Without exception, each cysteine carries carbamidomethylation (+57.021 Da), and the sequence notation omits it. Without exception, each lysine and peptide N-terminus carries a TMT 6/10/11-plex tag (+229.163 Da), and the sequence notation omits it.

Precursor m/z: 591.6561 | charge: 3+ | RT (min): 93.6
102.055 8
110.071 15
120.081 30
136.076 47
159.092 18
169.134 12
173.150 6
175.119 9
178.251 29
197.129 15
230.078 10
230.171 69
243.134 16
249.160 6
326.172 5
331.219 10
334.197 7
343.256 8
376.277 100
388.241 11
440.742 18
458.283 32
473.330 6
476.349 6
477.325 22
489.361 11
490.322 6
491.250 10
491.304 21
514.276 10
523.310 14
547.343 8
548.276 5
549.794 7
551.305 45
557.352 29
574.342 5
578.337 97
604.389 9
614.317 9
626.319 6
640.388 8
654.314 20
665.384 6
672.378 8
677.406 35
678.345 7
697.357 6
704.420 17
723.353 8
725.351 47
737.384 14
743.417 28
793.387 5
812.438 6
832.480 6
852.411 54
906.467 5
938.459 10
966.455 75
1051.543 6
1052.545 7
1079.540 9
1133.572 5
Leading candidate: IDVFQEGDYTK
Confidence in the match: 99%
Mods: only the fixed ones
Error: +3.8 ppm
Explained intensity: 32%
Source protein: Aspartate-semialdehyde dehydrogenase (asd, B8FQZ0)
Location: 196-206
Precursor neutral mass: 1771.946 Da
Fragment matches: 102.055 [Imm-E] | 120.081 [Imm-F] | 136.076 [Imm-Y] | 230.171 [cleaved tag] | 343.256 [b1] | 376.277 [y1] | 458.283 [b2] | 477.325 [y2] | 557.352 [b3] | 640.388 [y3] | 704.420 [b4] | 812.438 [y5] | 832.480 [b5] | 1133.572 [b8]

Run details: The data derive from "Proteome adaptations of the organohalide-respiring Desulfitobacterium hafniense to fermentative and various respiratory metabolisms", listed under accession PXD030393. Sample from Desulfitobacterium hafniense DCB-2. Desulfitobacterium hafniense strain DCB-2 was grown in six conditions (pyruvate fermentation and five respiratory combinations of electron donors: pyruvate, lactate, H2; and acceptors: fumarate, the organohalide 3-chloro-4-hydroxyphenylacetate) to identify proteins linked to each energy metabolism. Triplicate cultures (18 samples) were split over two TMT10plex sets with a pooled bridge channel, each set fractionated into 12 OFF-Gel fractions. Experimental condition: strain: DCB-2; material: cells; extract: OFF-Gel peptide fraction; fraction: 01. The digesting enzyme was trypsin. Acquisition details: instrument Orbitrap Fusion Lumos, fragmentation HCD.